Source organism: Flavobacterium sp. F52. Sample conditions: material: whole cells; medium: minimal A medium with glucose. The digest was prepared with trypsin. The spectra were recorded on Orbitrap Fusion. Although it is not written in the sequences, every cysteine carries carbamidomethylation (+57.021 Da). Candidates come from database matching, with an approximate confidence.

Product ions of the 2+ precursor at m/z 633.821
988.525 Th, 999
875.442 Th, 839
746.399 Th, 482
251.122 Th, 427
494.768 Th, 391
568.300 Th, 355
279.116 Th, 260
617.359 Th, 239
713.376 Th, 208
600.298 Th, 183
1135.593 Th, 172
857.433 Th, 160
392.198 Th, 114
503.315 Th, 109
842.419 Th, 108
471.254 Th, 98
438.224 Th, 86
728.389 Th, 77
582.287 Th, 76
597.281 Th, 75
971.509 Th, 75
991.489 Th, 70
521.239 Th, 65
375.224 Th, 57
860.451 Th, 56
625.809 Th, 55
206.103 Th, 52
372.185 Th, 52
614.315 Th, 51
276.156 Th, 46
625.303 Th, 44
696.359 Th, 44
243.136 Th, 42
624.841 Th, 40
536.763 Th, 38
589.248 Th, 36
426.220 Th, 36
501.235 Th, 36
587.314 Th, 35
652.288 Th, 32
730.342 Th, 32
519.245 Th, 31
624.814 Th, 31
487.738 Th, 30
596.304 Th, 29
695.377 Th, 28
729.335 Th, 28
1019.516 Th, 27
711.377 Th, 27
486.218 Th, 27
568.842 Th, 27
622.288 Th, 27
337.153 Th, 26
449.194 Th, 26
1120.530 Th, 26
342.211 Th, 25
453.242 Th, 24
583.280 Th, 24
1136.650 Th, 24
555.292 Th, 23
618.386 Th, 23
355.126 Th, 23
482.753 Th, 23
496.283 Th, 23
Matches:
1. MFLEENKVEK 0.99
Elemental formula: C56H91N13O18S
Matched intensity: 77%
Bonds covered: 9 of 9
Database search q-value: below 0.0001
Order not shown by the fragments: none
Fragment assignments: a2 251.12, y2 276.16, b2 279.12, int(NKV) 342.21, int(ENK) 372.19, y3 375.22, b3 392.20, y7^2+ 438.22, int(ENKV) 471.25, int(LEEN) 486.22, b8-NH3^2+ 487.74, y8^2+ 494.77, y4 503.32, int(FLEE) 519.25, b4 521.24, y9^2+ 568.30, y5 617.36, precursor-H2O^2+ 624.81, precursor-NH3^2+ 625.30, precursor-NH3^2+ isotope 625.81, y6-H2O 728.39, y6 746.40, y7-H2O 857.43, y7 875.44, y8-NH3 971.51, y8 988.53, b8 991.49, b9 1120.53, y9 1135.59